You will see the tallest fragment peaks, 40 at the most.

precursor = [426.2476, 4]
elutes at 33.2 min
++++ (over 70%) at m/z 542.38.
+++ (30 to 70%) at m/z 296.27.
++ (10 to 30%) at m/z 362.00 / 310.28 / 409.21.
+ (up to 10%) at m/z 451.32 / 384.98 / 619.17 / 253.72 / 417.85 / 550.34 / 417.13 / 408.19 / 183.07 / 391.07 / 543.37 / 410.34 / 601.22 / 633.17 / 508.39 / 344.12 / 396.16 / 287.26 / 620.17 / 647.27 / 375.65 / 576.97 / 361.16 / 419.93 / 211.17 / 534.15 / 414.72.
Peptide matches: {"RDHPLPEVAHVK[TMTpro]": 0.99}
Calculated monoisotopic mass: 1700.9647 Da; Precursor error: -2.0 ppm; Source protein: Cytochrome c oxidase subunit 4 isoform 1, mitochondrial (COX4I1, P13073); Protein's organism: Homo sapiens; Neutral mass: 1700.961 Da; Stretches of unproven order: R1-H3, P6-H10
Fragment annotation: 253.72 = b4++; 310.28 = b5++; 362.00 = y7+++; 391.07 = b3-H2O+; 409.21 = b3+; 410.34 = b3+ M+1; 451.32 = y1+; 542.38 = y7++; 550.34 = y2+; 601.22 = b5-H2O+; 619.17 = b5+; 620.17 = b5+ M+1

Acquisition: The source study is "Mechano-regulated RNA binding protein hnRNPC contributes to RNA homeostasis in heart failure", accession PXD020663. Biological source: Homo sapiens. The digest was prepared with trypsin. Recorded with CID fragmentation (instrument: Orbitrap Fusion Lumos). Fragment masses are of low resolution, good to about 0.5 m/z.